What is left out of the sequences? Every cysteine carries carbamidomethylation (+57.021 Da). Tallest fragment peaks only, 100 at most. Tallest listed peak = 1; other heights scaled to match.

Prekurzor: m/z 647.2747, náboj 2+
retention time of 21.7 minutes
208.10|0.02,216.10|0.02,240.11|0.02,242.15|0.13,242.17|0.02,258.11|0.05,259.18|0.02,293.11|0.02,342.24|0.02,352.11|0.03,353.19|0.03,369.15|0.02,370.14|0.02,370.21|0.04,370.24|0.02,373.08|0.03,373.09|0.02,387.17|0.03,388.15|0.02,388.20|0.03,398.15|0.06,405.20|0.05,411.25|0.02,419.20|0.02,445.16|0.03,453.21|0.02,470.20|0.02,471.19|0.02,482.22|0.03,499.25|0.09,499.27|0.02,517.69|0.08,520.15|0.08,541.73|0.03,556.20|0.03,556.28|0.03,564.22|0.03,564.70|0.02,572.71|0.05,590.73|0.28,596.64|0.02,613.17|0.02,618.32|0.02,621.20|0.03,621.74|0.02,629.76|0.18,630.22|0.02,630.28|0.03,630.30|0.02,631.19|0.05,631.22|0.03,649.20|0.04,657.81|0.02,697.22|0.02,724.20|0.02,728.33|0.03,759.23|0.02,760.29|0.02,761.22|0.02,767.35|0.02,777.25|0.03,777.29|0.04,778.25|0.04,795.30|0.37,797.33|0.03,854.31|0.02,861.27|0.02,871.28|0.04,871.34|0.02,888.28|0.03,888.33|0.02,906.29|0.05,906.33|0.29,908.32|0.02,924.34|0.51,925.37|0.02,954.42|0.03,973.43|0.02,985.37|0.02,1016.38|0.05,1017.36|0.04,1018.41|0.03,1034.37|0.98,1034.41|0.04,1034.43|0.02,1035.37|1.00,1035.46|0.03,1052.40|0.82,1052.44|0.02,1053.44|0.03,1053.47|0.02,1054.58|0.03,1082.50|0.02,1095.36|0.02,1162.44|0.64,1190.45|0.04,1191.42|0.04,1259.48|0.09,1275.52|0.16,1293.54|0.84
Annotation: 1035.37 -> y7-17; 1293.54 -> precursor; 1052.40 -> y7; 1162.44 -> y8-18; 924.34 -> y6; 795.30 -> y5; 906.33 -> y6-18; 590.73 -> y8(2+); 242.15 -> b2; 499.25 -> b4; 520.15 -> int(EFY[Phospho]); 517.69 -> y7-18(2+); 398.15 -> y5(2+); 405.20 -> y3; 777.29 -> y5-18; 370.21 -> b3; 353.19 -> b3-17; 482.22 -> b4-17; 630.22 -> y4-18; 871.34 -> b6-18
Peptide candidates:
* LQQEFY[Phospho]EEK	99%
Elemental formula: C55H81N12O22P; Error: +1.7 ppm; Matched intensity: 61%; Backbone bonds with an ion: 5 of 8; Species: Homo sapiens; Observed mass: 1292.535 Da

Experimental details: The sample under study is from Homo sapiens. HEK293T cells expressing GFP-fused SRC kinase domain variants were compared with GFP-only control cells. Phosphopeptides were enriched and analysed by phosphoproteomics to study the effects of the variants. Digestion was done with trypsin.